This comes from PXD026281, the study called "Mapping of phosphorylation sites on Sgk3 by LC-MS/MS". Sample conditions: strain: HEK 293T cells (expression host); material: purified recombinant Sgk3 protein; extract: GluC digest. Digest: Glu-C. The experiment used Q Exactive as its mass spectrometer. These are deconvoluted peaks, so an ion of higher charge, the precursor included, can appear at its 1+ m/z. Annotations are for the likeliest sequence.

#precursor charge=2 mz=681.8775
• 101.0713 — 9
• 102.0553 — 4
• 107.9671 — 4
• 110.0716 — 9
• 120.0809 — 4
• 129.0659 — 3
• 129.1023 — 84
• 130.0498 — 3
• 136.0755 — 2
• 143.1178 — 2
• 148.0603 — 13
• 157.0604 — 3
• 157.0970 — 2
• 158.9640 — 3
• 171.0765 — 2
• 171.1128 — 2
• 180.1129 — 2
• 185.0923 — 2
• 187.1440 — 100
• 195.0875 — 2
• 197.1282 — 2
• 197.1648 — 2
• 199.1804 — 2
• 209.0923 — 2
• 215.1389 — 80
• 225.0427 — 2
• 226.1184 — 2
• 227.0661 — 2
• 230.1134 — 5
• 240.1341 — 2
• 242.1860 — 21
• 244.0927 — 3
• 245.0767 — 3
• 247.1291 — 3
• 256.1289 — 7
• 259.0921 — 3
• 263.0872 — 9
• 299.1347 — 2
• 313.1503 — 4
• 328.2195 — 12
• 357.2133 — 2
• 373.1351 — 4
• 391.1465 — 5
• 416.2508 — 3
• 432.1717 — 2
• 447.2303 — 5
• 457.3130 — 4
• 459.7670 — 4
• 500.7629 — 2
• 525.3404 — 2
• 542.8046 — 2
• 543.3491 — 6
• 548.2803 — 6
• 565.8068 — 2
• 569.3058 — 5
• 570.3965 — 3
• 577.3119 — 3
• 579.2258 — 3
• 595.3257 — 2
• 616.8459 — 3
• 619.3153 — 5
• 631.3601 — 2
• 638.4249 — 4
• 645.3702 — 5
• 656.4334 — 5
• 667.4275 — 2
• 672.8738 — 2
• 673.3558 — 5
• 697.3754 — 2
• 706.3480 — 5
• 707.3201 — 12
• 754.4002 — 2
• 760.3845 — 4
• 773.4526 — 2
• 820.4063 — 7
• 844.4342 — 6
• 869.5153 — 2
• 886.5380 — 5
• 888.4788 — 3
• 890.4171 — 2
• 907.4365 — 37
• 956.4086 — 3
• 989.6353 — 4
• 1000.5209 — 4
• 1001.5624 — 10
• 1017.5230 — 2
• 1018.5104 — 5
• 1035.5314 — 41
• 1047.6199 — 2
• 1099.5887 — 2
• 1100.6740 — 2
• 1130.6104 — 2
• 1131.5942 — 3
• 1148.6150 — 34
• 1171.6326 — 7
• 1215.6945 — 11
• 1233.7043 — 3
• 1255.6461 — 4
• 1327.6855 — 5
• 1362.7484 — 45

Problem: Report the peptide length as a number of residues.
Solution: Number of residues: 12.

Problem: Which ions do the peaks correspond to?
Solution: Q immonium = 101.07, E immonium = 102.06, y1-H2O = 130.05, y1 = 148.06, a2 = 187.14, b2-H2O = 197.13, b2 = 215.14, internal TQ = 230.11, internal IK = 242.19, internal QD = 244.09, y2-H2O = 245.08, y2 = 263.09, b3 = 328.22, y3-H2O = 373.14, y3 = 391.15, internal SLKS = 416.25, internal STQD = 432.17, internal KSLK = 457.31, b5-H2O = 525.34, b5 = 543.35, y10-H2O++ = 565.81, y5 = 579.23, b6-H2O = 638.42, b6 = 656.43, precursor-H2O++ = 672.87, y6 = 707.32, y7 = 820.41, y8-NH3 = 890.42, y8 = 907.44, y9-H2O = 1017.52, y9-NH3 = 1018.51, y9 = 1035.53, b10 = 1100.67, y10-H2O = 1130.61, y10-NH3 = 1131.59, y10 = 1148.62, b11 = 1215.69, precursor = 1362.75

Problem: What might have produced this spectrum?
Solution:
#1 TIIKSLKSTQDE: 0.99

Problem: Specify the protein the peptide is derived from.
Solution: Epidermal growth factor receptor substrate 15-like 1 (EPS15L1, Q9UBC2), residues 528 to 539.

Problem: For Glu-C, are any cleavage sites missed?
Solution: Count: 0.